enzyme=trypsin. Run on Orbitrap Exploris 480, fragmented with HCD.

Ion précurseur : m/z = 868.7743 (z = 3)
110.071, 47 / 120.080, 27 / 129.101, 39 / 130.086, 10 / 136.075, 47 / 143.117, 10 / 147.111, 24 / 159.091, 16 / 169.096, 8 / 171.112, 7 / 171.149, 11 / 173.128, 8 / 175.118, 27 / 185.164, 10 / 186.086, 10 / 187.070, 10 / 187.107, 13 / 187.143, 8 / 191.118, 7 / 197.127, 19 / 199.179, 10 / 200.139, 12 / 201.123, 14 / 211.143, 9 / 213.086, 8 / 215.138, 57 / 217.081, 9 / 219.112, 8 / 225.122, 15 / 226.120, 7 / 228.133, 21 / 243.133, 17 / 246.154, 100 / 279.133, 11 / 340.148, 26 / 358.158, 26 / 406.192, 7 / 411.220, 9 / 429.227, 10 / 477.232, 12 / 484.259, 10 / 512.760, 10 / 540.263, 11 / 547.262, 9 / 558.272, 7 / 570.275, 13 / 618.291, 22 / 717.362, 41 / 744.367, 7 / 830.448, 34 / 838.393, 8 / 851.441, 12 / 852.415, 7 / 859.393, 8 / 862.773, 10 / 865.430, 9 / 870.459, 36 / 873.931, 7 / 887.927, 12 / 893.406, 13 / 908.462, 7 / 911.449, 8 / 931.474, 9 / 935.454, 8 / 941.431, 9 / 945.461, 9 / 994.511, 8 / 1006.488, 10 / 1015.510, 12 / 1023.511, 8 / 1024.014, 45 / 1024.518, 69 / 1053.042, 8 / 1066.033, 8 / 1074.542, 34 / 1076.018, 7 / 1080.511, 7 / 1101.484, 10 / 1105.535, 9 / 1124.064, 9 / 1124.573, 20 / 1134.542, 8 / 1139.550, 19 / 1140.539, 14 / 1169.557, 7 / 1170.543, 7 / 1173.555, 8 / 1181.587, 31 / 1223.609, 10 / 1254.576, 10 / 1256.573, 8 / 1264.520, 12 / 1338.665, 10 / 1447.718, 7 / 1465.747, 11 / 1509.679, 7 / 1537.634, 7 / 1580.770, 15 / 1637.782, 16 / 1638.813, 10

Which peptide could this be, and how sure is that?
ELDVTPERPITVDN[Deamidated]GHLVAWDAR
How sure: 99%
Other contenders: nothing close

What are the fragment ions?
175.118	y1 +R
246.154	y2 +A
547.262	y4 +WD
618.291	y5 +A
717.362	y6 +V
830.448	y7 +L
484.259	y8^2+ +H
1024.518	y9 +G
512.760	y9^2+
1139.550	y10 +N[Deamidated]
570.275	y10^2+
1254.576	y11 +D
1024.014	y18^2+
1074.542	y19^2+ +T
1124.064	y20^2+ +V
1181.587	y21^2+ +D
243.133	b2 +EL
358.158	b3 +D
558.272	b5 +VT
1465.747	b13
1580.770	b14 +N[Deamidated]
1637.782	b15 +G
887.927	b16^2+ +H
1015.510	y18-17^2+
1066.033	y19-17^2+
225.122	b2-18
340.148	b3-18
540.263	b5-18
1447.718	b13-18
935.454	b17-18^2+
215.138	a2
862.773	precursor-18^3+
143.117	internal VA-28
171.112	internal VA
173.128	internal VT-28
187.070	internal DA
201.123	internal VT
211.143	internal PI
110.071	immonium H
159.091	immonium W
1124.573	y20^2+ isotope